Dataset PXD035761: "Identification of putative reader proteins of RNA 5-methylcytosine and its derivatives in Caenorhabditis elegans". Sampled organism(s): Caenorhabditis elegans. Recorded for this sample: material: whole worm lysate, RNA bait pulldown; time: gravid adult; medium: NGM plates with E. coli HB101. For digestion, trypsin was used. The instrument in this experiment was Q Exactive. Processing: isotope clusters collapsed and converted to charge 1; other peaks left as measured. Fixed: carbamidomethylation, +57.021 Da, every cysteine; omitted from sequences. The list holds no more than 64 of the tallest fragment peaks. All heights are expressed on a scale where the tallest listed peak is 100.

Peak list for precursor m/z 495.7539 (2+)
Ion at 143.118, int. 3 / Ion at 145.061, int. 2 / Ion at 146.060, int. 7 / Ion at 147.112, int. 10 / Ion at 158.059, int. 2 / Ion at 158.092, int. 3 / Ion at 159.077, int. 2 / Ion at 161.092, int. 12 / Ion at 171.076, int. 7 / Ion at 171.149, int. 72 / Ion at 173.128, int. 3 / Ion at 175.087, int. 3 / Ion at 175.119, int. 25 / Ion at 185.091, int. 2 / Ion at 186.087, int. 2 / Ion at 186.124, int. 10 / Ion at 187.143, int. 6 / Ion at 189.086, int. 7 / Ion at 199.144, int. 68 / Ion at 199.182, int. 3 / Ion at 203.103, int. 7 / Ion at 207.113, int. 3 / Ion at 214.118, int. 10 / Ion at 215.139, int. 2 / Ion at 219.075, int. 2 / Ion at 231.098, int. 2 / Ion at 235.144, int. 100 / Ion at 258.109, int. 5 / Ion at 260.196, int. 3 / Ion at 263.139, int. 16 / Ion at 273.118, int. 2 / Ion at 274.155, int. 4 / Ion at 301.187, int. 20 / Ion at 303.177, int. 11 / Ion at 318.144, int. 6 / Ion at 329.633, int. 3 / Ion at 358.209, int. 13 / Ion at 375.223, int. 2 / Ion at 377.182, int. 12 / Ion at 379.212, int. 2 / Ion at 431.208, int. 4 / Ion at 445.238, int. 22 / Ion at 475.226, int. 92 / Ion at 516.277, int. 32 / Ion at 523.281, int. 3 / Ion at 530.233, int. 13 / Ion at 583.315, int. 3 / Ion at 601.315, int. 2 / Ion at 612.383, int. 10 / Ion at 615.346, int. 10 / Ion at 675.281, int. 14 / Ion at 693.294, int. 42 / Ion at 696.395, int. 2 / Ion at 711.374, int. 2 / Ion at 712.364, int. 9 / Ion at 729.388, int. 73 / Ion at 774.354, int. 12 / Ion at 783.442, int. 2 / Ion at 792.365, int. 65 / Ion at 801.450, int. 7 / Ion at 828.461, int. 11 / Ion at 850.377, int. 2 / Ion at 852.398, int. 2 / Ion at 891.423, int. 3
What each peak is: 175.119 (y1 +R), 475.226 (y4 +GQD), 693.294 (y5 +W[+31.9898]), 792.365 (y6 +V), 891.423 (y7 +V), 199.144 (b2 +VV), 516.277 (b4 +VW[+31.9898]), 158.092 (y1-NH3), 273.118 (y2-NH3), 675.281 (y5-H2O), 774.354 (y6-H2O), 171.149 (a2), 186.087 (internal GQ), 318.144 (internal VW[+31.9898])
Top candidate: VVVW[+31.9898]GQDR, probable
Molecular formula: C43H67N13O14
Monoisotopic mass: 989.4930 Da
Mass error: +0.2 ppm
Bonds covered: 5 of 7
From protein: Methylcrotonoyl-CoA carboxylase subunit alpha, mitochondrial (mccc-1, O45430)
Species: Caenorhabditis elegans
Stretches of unproven order: G5-D7